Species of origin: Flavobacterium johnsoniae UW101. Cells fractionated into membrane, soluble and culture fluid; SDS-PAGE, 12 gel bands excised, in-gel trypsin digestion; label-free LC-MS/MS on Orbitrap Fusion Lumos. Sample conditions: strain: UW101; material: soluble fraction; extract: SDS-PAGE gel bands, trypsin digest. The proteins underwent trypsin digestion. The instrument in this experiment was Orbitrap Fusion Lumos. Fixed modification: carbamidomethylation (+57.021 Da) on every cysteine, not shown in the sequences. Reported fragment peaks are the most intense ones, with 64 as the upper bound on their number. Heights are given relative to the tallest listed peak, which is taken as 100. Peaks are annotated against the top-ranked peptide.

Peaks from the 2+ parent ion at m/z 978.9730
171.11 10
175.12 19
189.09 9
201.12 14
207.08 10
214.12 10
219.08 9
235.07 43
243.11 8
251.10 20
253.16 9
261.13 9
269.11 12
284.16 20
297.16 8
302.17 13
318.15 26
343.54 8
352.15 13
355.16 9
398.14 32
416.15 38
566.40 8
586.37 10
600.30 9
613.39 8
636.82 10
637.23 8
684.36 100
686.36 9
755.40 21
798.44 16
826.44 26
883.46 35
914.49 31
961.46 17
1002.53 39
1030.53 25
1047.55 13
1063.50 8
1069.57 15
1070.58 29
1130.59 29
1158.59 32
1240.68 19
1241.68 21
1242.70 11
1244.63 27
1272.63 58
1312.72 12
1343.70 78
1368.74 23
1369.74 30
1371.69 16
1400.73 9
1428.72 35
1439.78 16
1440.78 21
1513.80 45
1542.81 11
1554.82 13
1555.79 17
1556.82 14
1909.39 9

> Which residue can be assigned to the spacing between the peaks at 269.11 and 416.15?
The gap equals 147.04 and corresponds to methionine (M) with oxidation, which has a residue mass of 147.04.

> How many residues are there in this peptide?
18 residues in total.

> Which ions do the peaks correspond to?
251.10: y2-H2O; 253.16: b2-NH3; 269.11: y2; 318.15: int GIM(ox); 352.15: y3-CH4SO; 398.14: y3-H2O; 416.15: y3; 636.82: b12++; 684.36: b6; 755.40: b7; 798.44: a8; 826.44: b8; 883.46: b9; 1002.53: a10; 1030.53: b10; 1130.59: a11; 1158.59: b11; 1244.63: a12; 1272.63: b12; 1343.70: a13; 1371.69: b13; 1428.72: b14

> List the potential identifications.
LREGLDAAGFQNVGIM(ox)SY (confidence 99%)

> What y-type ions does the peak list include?
y2 and y3.

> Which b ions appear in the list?
b6, b7, b8, b9, b10, b11, b12, b13 and b14.

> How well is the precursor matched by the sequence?
The error is -4.9 ppm relative to the theoretical m/z of 978.9778.